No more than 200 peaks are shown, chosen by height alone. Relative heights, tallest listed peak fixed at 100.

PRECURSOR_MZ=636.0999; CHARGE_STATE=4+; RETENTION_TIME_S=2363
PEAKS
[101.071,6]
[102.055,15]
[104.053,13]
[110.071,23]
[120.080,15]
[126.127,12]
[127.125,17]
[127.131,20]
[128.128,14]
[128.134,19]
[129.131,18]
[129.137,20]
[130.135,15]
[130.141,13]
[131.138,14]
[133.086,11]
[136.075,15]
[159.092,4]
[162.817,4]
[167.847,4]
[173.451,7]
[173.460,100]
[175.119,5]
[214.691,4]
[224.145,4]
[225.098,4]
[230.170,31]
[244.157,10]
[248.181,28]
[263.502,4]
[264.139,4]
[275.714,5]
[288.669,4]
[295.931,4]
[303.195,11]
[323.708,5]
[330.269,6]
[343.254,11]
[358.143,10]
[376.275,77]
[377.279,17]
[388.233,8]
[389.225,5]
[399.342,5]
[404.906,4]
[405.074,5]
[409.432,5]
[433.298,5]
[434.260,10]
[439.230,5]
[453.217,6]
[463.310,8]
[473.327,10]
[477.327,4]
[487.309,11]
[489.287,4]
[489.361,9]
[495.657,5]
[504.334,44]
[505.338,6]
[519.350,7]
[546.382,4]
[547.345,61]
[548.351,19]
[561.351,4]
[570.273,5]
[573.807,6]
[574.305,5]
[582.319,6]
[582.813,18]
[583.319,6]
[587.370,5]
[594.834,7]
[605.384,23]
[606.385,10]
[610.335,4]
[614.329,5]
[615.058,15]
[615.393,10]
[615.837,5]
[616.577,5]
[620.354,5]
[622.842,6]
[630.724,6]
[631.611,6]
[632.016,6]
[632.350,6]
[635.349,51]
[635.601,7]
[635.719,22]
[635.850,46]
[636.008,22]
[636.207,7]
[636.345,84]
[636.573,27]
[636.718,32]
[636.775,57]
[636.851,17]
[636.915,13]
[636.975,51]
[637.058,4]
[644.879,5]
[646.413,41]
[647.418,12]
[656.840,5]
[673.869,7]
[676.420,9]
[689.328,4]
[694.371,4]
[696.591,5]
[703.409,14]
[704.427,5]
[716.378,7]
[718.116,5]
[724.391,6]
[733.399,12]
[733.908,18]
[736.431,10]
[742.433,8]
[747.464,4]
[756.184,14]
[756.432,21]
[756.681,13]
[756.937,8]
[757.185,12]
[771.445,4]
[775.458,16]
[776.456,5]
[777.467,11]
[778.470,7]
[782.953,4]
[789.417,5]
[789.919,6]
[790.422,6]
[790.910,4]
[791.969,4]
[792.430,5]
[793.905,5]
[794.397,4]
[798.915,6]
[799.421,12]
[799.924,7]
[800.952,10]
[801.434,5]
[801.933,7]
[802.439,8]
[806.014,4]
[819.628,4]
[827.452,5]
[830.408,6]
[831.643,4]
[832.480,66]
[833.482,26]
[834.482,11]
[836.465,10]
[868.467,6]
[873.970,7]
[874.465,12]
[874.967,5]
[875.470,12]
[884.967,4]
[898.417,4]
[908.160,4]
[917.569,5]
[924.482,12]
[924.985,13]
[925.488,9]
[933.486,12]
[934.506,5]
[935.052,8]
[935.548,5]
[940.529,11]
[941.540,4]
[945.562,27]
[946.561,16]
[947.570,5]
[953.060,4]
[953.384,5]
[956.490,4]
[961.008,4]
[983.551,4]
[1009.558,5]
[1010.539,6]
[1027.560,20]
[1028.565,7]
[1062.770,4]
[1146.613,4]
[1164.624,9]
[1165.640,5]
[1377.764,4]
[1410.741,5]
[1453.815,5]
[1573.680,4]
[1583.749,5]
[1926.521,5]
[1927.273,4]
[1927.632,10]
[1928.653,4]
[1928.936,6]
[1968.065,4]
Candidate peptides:
  (+229.16)-FGIVEGLMTTVHSYTATQK(+229.16) (99%)
Mods: a TMT 6/10/11-plex tag on the N-terminus and a TMT 6/10/11-plex tag on K19; Theoretical neutral mass: 2540.3714 Da; Share of listed intensity explained: 46%; Bond coverage: 15 of 18; From protein: Glyceraldehyde-3-phosphate dehydrogenase, testis-specific (GAPDHS, O14556); Location: 240-258; Organism: Homo sapiens; Measured neutral mass: 2540.370 Da
Matched peaks: immonium Q (101.071), immonium E (102.055), immonium M (104.053), immonium H (110.071), immonium F (120.080), reporter (126.127), reporter (127.125), reporter (127.131), reporter (128.128), reporter (128.134), reporter (129.131), reporter (129.137), reporter (130.135), reporter (130.141), reporter (131.138), immonium Y (136.075), int. HS (225.098), whole tag (230.170), y2-NH3++ (244.157), y3++ (303.195), y1 (376.275), y1 isotope (377.279), b2 (434.260), int. TTVH (439.230), y2-NH3 (487.309), y2 (504.334), y2 isotope (505.338), a3 (519.350), b3 (547.345), b3 isotope (548.351), y8-H2O++ (573.807), y8-H2O++ isotope (574.305), y8++ (582.813), y8++ isotope (583.319), y3-H2O (587.370), y3 (605.384), y3 isotope (606.385), b4 (646.413), b4 isotope (647.418), y10-H2O++ (673.869), y4 (676.420), y11-H2O++ (724.391), y11++ (733.399), a5 (747.464), b5 (775.458), b5 isotope (776.456), y5 (777.467), y5 isotope (778.470), y12-H2O++ (789.919), y12-H2O++ isotope (790.422), b13-H2O++ (792.430), y12++ (798.915), b13++ (801.434), b13++ isotope (801.933), b13++ 2nd isotope (802.439), b6 (832.480), b6 isotope (833.482), b6 2nd isotope (834.482), a7 (917.569), b15-H2O++ (924.482), b15-H2O++ isotope (924.985), b15-H2O++ 2nd isotope (925.488), b15++ (933.486), y6 (940.529), y6 isotope (941.540), b7 (945.562), b7 isotope (946.561), b7 2nd isotope (947.570), y7-H2O (1009.558), y7-NH3 (1010.539), y7 (1027.560), y7 isotope (1028.565), y8-H2O (1146.613), y8 (1164.624), b11 (1377.764)

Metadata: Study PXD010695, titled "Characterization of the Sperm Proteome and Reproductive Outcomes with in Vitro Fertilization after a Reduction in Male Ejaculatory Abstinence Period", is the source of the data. The origin of the sample is Homo sapiens. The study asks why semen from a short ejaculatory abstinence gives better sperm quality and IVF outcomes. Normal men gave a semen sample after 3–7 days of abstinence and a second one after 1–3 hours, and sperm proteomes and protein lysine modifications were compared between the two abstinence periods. Sample conditions: material: sperm from semen; clinical group: normal. Digestion protease: trypsin. Fragmentation was carried out by HCD, with Orbitrap Fusion as the instrument.